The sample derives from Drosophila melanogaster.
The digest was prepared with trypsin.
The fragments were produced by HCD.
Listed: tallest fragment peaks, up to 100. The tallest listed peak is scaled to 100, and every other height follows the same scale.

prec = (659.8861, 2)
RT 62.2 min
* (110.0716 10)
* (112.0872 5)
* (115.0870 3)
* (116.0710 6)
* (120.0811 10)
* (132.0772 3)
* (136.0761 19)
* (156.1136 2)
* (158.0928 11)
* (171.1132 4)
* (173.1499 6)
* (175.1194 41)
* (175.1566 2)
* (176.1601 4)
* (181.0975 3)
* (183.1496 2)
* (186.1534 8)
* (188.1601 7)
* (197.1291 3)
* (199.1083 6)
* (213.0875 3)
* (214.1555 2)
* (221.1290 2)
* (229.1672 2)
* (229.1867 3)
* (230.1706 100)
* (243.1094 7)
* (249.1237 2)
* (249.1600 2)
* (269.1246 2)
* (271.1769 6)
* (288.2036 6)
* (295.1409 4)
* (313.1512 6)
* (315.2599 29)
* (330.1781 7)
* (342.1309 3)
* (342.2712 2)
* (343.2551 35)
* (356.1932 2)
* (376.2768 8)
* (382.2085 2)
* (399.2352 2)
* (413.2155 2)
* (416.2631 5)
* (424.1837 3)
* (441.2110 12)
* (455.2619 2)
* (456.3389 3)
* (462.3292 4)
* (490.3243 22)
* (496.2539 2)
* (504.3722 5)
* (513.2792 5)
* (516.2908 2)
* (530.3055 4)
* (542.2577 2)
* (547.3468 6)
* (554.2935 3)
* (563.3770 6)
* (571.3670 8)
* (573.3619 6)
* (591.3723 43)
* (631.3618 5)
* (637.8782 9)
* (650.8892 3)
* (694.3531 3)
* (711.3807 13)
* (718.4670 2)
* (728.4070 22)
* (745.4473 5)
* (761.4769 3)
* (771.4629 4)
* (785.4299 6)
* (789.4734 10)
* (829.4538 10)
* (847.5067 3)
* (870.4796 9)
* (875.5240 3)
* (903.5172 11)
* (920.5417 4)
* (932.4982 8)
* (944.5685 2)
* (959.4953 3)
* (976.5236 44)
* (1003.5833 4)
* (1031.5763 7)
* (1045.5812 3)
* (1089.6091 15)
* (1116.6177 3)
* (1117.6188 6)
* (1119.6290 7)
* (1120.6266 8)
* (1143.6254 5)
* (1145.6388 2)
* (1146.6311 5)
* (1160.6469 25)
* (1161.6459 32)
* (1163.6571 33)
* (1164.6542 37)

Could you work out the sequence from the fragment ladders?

Precursor: m/z 659.8861; charge: 2+; neutral mass: 1317.758 Da.

y-ion series, C-terminus onward, starting at 19.018 (water plus a proton):
y1 175.1194: +156.1016 = R
y2 288.2036: +113.0842 = L/I
y3 416.2631: +128.0595 = Q
y4 530.3055: +114.0424 = N
y6 728.4070: +198.1015 = a gap that could be P + T
y7 829.4538: +101.0468 = T
y8 976.5236: +147.0698 = F
From the last y ion up to MH+: 342.24 = L/I with the terminal +229.16

b ladder (N-terminus first), start = proton (1.007):
b1 343.2551: +342.2478 = L/I with the terminal +229.16
b2 490.3243: +147.0692 = F
b3 591.3723: +101.0480 = T
b5 789.4734: +198.1011 = a gap that could be P + T
b6 903.5172: +114.0438 = N
b7 1031.5763: +128.0591 = Q
Step from the last b ion to MH+ less water: 269.18 = a gap that could be L/I + R

These steps get as far as [TMT6plex]-LFT(198.1011 Da)NQLR, leaving the gaps open. Mass does not tell L from I, so L stands for either.

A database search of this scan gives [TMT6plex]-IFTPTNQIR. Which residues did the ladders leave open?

- PT: calculated 198.100, observed 198.1011
Total: 1317.761 Da calculated, 1317.758 Da from the precursor.

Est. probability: 99%
Explained peaks: y1 175.1194, y2 288.2036, y3 416.2631, y4 530.3055, y6 728.4070, y7 829.4538, y8 976.5236, b1 343.2551, b2 490.3243, b3 591.3723, b5 789.4734, b6 903.5172, b7 1031.5763, y1-NH3 158.0928, y2-NH3 271.1769, y3-NH3 399.2352, y4-NH3 513.2792, y6-NH3 711.3807, y6-NH3²⁺ 356.1932, y8-NH3 959.4953, b3-H2O 573.3619, b5-H2O 771.4629, a1 315.2599, a2 462.3292, a3 563.3770, a5 761.4769, a6 875.5240, a7 1003.5833, precursor-H2O²⁺ 650.8892, TP-CO internal 171.1132, TP-H2O internal 181.0975, TP internal 199.1083, FT-CO internal 221.1290, NQ internal 243.1094, FT internal 249.1237, PTN-H2O internal 295.1409, PTN internal 313.1512, PTNQ internal 441.2110, PTNQI internal 554.2935, imm(R-NH3) 112.0872, imm(F) 120.0811, tag ion 230.1706